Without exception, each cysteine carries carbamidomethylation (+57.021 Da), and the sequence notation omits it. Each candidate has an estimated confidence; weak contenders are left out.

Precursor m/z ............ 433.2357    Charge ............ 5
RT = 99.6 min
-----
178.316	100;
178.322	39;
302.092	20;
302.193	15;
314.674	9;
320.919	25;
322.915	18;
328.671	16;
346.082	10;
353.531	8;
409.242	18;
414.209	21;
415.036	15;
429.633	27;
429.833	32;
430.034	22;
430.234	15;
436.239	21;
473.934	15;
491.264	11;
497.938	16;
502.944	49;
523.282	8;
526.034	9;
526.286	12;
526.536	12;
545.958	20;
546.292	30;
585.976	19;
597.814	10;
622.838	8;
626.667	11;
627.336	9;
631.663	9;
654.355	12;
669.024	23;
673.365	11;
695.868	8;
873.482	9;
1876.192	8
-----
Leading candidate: RQELESLLQEFHINHIR
Assignment confidence: 0.99
Formula: C95H152N30O28 | Calculated monoisotopic mass: 2161.1392 Da | Precursor mass error: +1.3 ppm | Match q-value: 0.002
Assignments: y_12(3+) (502.944), parent-NH3(5+) (429.833), y_13(3+) isotope (546.292), parent-H2O(5+) (429.633), c_16(3+) (669.024), parent-NH3(5+) isotope (430.034), y_10(3+) (436.239), b_3 (414.209), y_13(3+) (545.958), z_3 (409.242), b_5(2+) (328.671), c_2 (302.193), y_11(3+) (473.934), parent-NH3(5+) 2nd isotope (430.234), y_15(3+) (626.667), c_5 (673.365), c_7 (873.482), z_4 (523.282), c_11(2+) (695.868)

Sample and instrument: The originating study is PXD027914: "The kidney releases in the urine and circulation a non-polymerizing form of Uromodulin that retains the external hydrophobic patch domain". Recorded for this sample: organism: Homo sapiens; method: Orbitrap Fusion Lumos, trypsin digest, EThcD. The protease used was trypsin. Tandem mass spectra were obtained by EThcD.